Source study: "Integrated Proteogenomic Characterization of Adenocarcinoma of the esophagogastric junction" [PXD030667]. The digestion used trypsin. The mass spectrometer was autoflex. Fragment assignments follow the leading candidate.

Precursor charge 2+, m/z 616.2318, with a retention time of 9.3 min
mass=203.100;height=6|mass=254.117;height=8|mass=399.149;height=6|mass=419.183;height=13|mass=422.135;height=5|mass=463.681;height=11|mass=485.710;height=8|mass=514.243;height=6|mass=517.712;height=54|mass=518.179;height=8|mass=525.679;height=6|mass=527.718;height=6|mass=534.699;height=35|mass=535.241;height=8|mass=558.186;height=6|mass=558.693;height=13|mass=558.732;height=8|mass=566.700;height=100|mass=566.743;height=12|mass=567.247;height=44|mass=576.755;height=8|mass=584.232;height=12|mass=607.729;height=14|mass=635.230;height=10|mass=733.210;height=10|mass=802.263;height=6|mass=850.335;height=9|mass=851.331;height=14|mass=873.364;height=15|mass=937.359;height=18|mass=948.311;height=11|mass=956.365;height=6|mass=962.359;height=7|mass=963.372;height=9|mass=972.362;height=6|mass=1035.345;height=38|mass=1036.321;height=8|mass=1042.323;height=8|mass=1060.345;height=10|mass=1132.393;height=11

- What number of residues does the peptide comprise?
  The peptide is 10 residues long.

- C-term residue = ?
  Arginine [R].

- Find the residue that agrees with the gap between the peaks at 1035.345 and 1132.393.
  The gap amounts to 97.048; the matching residue is proline (P) at residue mass 97.053.

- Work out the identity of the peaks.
  419.183 [y3]; 733.210 [y5]; 948.311 [y7]; 1035.345 [y8]; 518.179 [y8(2+)]; 1132.393 [y9]; 566.700 [y9(2+)]; 422.135 [y6-18(2+)]; 850.335 [y7-98]; 937.359 [y8-98]; 517.712 [y9-98(2+)]; 534.699 [y9-64(2+)]; 558.186 [y9-17(2+)]; 567.247 [parent-98(2+)]; 584.232 [parent-64(2+)]; 607.729 [parent-17(2+)]

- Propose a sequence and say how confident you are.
  * VPSSQS[Phospho]M[Oxidation]EDR: 0.95

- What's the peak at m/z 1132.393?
  The identity of the m/z 1132.393 peak is y9: the last 9 residues (PSSQSMEDR), charge 1+.

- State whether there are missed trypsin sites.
  Missed sites: 0.